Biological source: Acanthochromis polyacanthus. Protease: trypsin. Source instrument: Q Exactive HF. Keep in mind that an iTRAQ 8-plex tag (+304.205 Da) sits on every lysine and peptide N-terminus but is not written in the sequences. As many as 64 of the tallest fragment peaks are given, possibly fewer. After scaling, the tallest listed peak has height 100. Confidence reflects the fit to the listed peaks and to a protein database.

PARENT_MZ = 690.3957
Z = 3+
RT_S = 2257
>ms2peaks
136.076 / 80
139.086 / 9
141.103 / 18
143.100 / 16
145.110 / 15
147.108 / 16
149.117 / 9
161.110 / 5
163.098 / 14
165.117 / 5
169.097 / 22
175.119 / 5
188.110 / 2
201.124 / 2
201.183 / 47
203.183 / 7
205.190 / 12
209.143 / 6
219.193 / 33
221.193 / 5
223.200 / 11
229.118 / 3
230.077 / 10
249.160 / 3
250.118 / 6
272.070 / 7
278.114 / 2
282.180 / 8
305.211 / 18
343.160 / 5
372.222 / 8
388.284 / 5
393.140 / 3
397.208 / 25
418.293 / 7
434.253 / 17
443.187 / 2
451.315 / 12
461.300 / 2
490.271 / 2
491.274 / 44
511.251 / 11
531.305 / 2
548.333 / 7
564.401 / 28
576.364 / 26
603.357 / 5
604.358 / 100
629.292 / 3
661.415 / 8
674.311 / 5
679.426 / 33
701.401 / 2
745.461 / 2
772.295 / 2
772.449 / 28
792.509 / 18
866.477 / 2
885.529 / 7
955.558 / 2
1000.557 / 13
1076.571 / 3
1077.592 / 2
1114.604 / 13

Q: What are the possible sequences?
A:
1. EGIPALDNYLDKL [99%]

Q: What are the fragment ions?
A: imm. Y at 136.076 | int PA-28 at 141.103 | int PA at 169.097 | int LD-28 at 201.124 | int LD at 229.118 | int DN at 230.077 | int NY-28 at 250.118 | int NY at 278.114 | int IPA at 282.180 | intact tag at 305.211 | int LDN at 343.160 | int DNY at 393.140 | int PALD at 397.208 | b1 at 434.253 | b2 at 491.274 | int PALDN at 511.251 | int DK at 548.333 | y2 at 564.401 | a3 at 576.364 | b3 at 604.358 | y3-18 at 661.415 | int PALDNY at 674.311 | y3 at 679.426 | b5 at 772.449 | y4 at 792.509 | b6 at 885.529 | b7 at 1000.557 | b8 at 1114.604

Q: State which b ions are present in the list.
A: b1, b2, b3, b5, b6, b7 and b8.

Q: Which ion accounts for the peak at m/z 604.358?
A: Identity of m/z 604.358: b3 - the first 3 residues (EGI), charge 1+.

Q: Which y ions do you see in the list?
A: y2, y3 and y4.

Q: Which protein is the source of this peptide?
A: Eukaryotic translation elongation factor 2b (A0A3Q1GSM5), residues 847 to 859 (not unique: other genes encoding it, 1).